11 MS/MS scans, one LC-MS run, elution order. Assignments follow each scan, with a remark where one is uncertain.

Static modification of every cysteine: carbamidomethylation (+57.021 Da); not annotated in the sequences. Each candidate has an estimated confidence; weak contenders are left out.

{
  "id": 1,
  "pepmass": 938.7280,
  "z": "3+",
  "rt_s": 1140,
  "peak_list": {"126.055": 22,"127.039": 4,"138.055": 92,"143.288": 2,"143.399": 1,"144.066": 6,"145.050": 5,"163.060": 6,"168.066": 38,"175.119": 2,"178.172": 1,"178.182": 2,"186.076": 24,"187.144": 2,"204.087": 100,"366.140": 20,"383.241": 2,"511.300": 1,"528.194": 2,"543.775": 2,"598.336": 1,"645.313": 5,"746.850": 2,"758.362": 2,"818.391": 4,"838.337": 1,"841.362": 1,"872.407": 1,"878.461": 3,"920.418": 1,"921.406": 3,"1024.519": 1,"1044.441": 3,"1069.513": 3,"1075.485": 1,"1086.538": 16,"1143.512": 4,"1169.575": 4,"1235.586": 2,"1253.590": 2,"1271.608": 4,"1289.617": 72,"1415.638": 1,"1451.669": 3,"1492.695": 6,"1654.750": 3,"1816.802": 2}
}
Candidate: TLNCSGAHVK with an N-glycan of about 1728 Da, composition not settled
Match confidence: very likely
What each peak is: 383.241 = y3, 511.300 = y5, 598.336 = y6, 758.362 = y7, 872.407 = y8, 841.362 = b8, 187.144 = a2, 138.055 = ox HexNAc fragment, 144.066 = ox HexNAc fragment, 168.066 = ox HexNAc-2H2O, 186.076 = ox HexNAc-H2O, 204.087 = ox HexNAc, 366.140 = ox HexHexNAc, 528.194 = ox Hex2HexNAc, 543.775 = Y0²⁺, 645.313 = Y1²⁺, 746.850 = Y2²⁺, 1086.538 = Y0, 1289.617 = Y1, 1492.695 = Y2, 1654.750 = Y3, 1816.802 = Y4

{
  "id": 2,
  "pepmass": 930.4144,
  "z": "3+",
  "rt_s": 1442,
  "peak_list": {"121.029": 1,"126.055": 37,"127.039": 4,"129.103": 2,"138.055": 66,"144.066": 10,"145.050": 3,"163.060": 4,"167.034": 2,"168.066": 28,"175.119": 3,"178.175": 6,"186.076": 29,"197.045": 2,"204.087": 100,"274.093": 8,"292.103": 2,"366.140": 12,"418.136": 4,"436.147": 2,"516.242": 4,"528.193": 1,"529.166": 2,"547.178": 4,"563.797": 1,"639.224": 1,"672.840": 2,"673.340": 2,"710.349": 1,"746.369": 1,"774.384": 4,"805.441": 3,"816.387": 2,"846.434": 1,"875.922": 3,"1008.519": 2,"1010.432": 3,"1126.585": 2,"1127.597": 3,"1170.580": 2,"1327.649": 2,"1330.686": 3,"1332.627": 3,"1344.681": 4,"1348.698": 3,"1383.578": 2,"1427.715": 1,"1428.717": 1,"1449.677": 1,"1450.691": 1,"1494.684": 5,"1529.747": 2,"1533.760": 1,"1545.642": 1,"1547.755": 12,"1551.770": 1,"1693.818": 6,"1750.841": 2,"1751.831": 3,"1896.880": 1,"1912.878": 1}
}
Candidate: EIANATTKPEDR carrying about 1445 Da of N-glycan of unsettled composition
Match confidence: very likely
What each peak is: 175.119 = y1, 516.242 = y4, 846.434 = y7, 1170.580 = b11, 138.055 = ox HexNAc fragment, 144.066 = ox HexNAc fragment, 168.066 = ox HexNAc-2H2O, 186.076 = ox HexNAc-H2O, 204.087 = ox HexNAc, 366.140 = ox HexHexNAc, 528.193 = ox Hex2HexNAc, 672.840 = Y0²⁺, 774.384 = Y1²⁺, 875.922 = Y2²⁺, 1344.681 = Y0, 1547.755 = Y1, 1693.818 = Y1+Fuc, 1750.841 = Y2, 1896.880 = Y2+Fuc, 1912.878 = Y3, 673.340 = Y0²⁺ isotope, 1751.831 = Y2 isotope

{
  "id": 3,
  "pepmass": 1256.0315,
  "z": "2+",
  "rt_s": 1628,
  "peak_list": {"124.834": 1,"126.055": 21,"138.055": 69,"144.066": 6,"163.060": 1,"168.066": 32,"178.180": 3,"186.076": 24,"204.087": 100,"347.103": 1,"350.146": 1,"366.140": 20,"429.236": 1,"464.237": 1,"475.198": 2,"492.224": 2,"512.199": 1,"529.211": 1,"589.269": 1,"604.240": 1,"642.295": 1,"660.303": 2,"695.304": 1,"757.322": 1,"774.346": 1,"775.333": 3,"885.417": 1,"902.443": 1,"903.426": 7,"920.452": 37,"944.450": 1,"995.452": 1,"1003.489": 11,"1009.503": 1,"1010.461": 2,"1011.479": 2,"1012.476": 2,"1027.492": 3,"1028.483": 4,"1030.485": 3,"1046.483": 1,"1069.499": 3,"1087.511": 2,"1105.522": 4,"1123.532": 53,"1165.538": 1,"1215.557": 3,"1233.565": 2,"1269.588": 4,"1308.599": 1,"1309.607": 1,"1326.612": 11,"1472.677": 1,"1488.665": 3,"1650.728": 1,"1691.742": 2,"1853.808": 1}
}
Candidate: LSVECANK with an N-glycan of about 1591 Da, composition not settled
Match confidence: very likely
What each peak is: 492.224 = y4, 429.236 = b4, 589.269 = b5, 660.303 = b6, 774.346 = b7, 475.198 = y4-NH3, 604.240 = y5-NH3, 642.295 = b6-H2O, 757.322 = b7-NH3, 138.055 = ox HexNAc fragment, 144.066 = ox HexNAc fragment, 168.066 = ox HexNAc-2H2O, 186.076 = ox HexNAc-H2O, 204.087 = ox HexNAc, 366.140 = ox HexHexNAc, 512.199 = ox HexHexNAcFuc, 920.452 = Y0, 1123.532 = Y1, 1269.588 = Y1+Fuc, 1326.612 = Y2, 1472.677 = Y2+Fuc, 1488.665 = Y3, 1650.728 = Y4

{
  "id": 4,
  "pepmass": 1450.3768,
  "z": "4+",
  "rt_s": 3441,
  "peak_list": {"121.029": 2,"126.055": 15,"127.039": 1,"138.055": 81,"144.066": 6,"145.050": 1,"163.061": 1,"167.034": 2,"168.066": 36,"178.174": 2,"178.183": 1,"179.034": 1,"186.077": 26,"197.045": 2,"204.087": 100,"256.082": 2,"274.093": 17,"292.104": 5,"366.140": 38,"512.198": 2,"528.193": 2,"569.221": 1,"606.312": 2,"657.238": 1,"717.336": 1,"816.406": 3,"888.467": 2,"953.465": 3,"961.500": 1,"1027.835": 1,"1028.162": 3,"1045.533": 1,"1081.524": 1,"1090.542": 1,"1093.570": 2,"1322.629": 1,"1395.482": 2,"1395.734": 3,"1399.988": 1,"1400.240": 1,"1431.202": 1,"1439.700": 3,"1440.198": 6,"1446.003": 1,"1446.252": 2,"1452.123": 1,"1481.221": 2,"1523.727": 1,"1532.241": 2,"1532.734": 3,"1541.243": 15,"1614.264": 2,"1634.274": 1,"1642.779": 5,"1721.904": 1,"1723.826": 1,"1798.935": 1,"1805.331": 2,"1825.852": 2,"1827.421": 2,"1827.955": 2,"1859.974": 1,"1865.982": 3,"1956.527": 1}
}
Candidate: VFFGEHVHGATINFTMENQIHQHGK with an N-glycan of about 2920 Da, composition not settled
Match confidence: very likely
What each peak is: 606.312 = y5, 961.500 = y8, 1090.542 = y9, 1322.629 = y11, 717.336 = b6, 816.406 = b7, 953.465 = b8, 1081.524 = b10, 138.055 = ox HexNAc fragment, 144.066 = ox HexNAc fragment, 168.066 = ox HexNAc-2H2O, 186.077 = ox HexNAc-H2O, 204.087 = ox HexNAc, 274.093 = ox NeuAc-H2O, 292.104 = ox NeuAc, 366.140 = ox HexHexNAc, 512.198 = ox HexHexNAcFuc, 528.193 = ox Hex2HexNAc, 657.238 = ox HexHexNAcNeuAc, 1027.835 = Y1³⁺, 1439.700 = Y0²⁺, 1541.243 = Y1²⁺, 1614.264 = Y1+Fuc²⁺, 1642.779 = Y2²⁺, 1028.162 = Y1³⁺ isotope, 1440.198 = Y0²⁺ isotope

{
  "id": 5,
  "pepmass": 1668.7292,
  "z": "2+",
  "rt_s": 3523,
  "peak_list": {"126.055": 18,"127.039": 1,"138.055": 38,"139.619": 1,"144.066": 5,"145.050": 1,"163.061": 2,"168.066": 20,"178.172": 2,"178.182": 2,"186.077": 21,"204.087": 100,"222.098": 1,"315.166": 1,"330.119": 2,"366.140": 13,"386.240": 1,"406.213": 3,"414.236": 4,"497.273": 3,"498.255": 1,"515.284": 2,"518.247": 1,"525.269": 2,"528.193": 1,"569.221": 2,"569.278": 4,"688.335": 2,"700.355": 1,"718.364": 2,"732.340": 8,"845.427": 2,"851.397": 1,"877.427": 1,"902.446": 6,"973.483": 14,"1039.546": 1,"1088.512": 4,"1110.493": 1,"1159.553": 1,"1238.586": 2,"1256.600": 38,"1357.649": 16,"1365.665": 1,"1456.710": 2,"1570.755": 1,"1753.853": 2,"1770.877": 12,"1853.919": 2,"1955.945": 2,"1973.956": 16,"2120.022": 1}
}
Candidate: ISN[Glycan:HexNAc3Hex5Fuc1]VTPADAGIYYCVK
Match confidence: very likely
Molecular formula: C139H222N22O69S; Calculated monoisotopic mass: 3335.4260 Da; Residues the ladder does not order: I1-S2, C14-K16
What each peak is: 406.213 = y3, 569.278 = y4, 732.340 = y5, 845.427 = y6, 902.446 = y7, 973.483 = y8, 1088.512 = y9, 1159.553 = y10, 1256.600 = y11, 1357.649 = y12, 1456.710 = y13, 1570.755 = y14, 315.166 = b3, 414.236 = b4, 515.284 = b5, 1039.546 = b11, 1365.665 = b13, 1238.586 = y11-H2O, 497.273 = b5-H2O, 498.255 = b5-NH3, 386.240 = a4, 138.055 = ox HexNAc fragment, 144.066 = ox HexNAc fragment, 168.066 = ox HexNAc-2H2O, 186.077 = ox HexNAc-H2O, 204.087 = ox HexNAc, 366.140 = ox HexHexNAc, 528.193 = ox Hex2HexNAc, 1770.877 = Y0, 1973.956 = Y1, 2120.022 = Y1+Fuc, 525.269 = PADAGI internal

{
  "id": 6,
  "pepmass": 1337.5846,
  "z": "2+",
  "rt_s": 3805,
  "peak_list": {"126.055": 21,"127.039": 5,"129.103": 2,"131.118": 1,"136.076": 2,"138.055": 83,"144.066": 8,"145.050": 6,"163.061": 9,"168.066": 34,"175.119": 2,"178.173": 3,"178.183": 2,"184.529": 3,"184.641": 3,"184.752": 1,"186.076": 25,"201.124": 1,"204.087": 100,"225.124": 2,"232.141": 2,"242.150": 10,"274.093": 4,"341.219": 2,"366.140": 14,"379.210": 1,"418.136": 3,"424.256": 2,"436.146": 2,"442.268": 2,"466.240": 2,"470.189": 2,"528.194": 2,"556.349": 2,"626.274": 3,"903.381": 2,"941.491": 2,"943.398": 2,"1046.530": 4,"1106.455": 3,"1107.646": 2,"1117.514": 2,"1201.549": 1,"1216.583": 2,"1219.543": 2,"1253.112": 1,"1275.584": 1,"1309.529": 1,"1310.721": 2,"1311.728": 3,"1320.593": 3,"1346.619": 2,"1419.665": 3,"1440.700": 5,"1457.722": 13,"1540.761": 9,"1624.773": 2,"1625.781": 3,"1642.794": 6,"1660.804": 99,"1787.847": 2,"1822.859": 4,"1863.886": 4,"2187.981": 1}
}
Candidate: LQVTLYN[Glycan:HexNAc2Hex5]CSFGR
Match confidence: very likely
Molecular formula: C110H176N20O54S; Calculated monoisotopic mass: 2673.1362 Da; Residues the ladder does not order: L1-Q2, Y6-N7
What each peak is: 175.119 = y1, 232.141 = y2, 379.210 = y3, 466.240 = y4, 626.274 = y5, 903.381 = y7, 1117.514 = y9, 1216.583 = y10, 242.150 = b2, 341.219 = b3, 442.268 = b4, 225.124 = b2-NH3, 424.256 = b4-H2O, 138.055 = ox HexNAc fragment, 144.066 = ox HexNAc fragment, 168.066 = ox HexNAc-2H2O, 186.076 = ox HexNAc-H2O, 204.087 = ox HexNAc, 366.140 = ox HexHexNAc, 528.194 = ox Hex2HexNAc, 1457.722 = Y0, 1660.804 = Y1, 1863.886 = Y2, 2187.981 = Y4, 201.124 = VT internal, 136.076 = Y immonium

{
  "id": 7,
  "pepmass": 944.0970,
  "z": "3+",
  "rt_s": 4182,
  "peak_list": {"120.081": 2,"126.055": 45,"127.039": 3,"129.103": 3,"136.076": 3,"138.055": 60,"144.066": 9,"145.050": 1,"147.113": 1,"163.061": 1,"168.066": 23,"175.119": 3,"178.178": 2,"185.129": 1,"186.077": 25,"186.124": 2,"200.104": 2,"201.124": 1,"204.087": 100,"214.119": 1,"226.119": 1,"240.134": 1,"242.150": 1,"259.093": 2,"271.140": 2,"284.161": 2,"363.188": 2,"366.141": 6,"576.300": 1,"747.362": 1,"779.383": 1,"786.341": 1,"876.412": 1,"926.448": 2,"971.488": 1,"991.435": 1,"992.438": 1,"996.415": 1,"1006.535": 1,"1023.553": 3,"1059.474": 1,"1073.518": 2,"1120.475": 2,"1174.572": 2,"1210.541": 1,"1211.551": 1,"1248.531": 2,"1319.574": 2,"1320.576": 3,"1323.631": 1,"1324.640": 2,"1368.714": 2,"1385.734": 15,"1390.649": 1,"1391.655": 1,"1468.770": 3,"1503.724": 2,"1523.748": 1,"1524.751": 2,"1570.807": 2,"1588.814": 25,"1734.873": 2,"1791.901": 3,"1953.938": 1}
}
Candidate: LSTLTFFN[Glycan:HexNAc4Hex3Fuc1]VSEK
Match confidence: very likely
Molecular formula: C120H192N18O59; Calculated monoisotopic mass: 2829.2577 Da; Residues the ladder does not order: L1-S2, T3-L4, T5-F7, N8-V9, S10-E11
What each peak is: 147.113 = y1, 363.188 = y3, 576.300 = y5, 971.488 = y8, 201.124 = b2, 1023.553 = b9, 129.103 = y1-H2O, 284.161 = b3-H2O, 1006.535 = b9-NH3, 138.055 = ox HexNAc fragment, 144.066 = ox HexNAc fragment, 168.066 = ox HexNAc-2H2O, 186.077 = ox HexNAc-H2O, 204.087 = ox HexNAc, 366.141 = ox HexHexNAc, 1385.734 = Y0, 1588.814 = Y1, 1734.873 = Y1+Fuc, 1791.901 = Y2, 1953.938 = Y3, 186.124 = NV-CO internal, 214.119 = NV internal, 120.081 = F immonium

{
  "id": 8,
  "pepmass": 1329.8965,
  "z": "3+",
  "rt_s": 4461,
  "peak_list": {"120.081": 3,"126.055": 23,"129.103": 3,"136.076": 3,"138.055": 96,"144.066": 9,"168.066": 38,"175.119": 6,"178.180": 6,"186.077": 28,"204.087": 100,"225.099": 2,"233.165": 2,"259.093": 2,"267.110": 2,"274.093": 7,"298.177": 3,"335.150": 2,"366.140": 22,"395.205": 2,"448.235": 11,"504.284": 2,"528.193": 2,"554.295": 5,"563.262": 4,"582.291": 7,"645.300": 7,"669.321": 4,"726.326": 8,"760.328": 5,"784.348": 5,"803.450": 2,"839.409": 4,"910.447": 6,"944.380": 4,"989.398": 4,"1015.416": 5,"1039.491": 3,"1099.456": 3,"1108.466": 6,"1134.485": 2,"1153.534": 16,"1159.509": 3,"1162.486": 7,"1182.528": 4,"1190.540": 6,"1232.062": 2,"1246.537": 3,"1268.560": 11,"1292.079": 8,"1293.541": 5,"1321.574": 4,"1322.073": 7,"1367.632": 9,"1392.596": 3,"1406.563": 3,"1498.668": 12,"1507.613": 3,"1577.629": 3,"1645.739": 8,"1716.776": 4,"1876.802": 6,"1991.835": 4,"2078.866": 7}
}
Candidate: FKLDWLGNCSGLNDDSYGYR, glycosylated (about 1607 Da of glycan, composition uncertain), taking the precursor as the M+1 isotope peak
Match confidence: very likely
What each peak is: 175.119 = y1, 395.205 = y3, 645.300 = y5, 760.328 = y6, 989.398 = y8, 1159.509 = y10, 1246.537 = y11, 1406.563 = y12, 1577.629 = y14, 1876.802 = y16, 1991.835 = y17, 504.284 = b4, 803.450 = b6, 138.055 = ox HexNAc fragment, 144.066 = ox HexNAc fragment, 168.066 = ox HexNAc-2H2O, 186.077 = ox HexNAc-H2O, 204.087 = ox HexNAc, 366.140 = ox HexHexNAc, 528.193 = ox Hex2HexNAc, 1190.540 = Y0²⁺, 1292.079 = Y1²⁺, 120.081 = F immonium, 136.076 = Y immonium

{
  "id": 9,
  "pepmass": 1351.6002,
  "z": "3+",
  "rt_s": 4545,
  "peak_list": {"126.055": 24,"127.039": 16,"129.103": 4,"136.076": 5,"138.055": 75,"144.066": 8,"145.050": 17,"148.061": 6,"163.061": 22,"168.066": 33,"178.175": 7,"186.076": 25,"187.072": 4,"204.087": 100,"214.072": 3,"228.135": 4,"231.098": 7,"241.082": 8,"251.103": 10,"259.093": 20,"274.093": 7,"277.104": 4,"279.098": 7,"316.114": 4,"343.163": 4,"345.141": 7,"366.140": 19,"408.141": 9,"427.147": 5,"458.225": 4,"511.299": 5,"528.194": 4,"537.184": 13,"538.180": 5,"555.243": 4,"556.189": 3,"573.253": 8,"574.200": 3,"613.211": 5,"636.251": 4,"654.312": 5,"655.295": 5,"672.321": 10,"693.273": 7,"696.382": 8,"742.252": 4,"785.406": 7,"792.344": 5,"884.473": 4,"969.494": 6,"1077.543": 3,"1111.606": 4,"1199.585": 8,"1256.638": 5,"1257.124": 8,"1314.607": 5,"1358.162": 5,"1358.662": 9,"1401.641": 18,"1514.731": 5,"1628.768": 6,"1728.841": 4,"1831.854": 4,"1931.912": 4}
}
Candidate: not identified

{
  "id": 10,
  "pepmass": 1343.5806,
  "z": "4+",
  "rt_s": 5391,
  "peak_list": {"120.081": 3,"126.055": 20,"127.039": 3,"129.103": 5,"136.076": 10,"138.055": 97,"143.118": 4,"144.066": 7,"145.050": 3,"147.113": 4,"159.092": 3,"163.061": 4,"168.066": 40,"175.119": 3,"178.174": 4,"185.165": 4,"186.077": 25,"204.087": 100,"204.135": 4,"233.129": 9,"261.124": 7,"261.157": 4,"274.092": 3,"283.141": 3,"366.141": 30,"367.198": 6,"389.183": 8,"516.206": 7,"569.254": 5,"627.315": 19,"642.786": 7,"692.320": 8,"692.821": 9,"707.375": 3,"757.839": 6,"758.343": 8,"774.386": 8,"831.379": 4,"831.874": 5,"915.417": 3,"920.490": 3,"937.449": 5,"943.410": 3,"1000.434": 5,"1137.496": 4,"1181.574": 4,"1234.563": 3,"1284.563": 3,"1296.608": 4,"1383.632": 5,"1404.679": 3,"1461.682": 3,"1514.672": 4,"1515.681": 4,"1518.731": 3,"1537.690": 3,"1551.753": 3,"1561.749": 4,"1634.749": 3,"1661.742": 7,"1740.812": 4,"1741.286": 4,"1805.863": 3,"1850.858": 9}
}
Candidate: none found

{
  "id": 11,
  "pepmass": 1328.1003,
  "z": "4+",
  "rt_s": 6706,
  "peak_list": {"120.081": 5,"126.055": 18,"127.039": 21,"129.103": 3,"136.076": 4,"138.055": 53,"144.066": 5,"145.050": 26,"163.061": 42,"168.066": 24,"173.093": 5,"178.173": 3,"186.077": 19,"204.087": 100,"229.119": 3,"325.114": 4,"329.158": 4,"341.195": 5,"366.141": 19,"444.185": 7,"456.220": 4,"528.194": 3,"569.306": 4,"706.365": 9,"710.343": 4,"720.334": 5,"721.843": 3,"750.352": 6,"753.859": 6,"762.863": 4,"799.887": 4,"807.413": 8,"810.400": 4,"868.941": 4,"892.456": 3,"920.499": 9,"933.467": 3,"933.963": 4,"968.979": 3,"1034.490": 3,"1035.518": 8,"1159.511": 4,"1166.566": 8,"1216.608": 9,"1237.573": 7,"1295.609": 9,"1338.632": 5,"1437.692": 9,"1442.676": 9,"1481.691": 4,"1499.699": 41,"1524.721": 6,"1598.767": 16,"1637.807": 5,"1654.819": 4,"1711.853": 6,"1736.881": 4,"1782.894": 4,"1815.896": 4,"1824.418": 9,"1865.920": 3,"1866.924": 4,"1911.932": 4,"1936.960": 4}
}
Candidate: no peptide assigned

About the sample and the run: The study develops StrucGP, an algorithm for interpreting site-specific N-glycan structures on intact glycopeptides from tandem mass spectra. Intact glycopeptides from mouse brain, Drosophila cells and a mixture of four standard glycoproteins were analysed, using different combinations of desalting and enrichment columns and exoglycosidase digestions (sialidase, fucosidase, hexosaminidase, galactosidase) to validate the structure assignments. The proteins had been digested by trypsin. The measurements used Orbitrap Fusion Lumos as the mass spectrometer and HCD for fragmentation.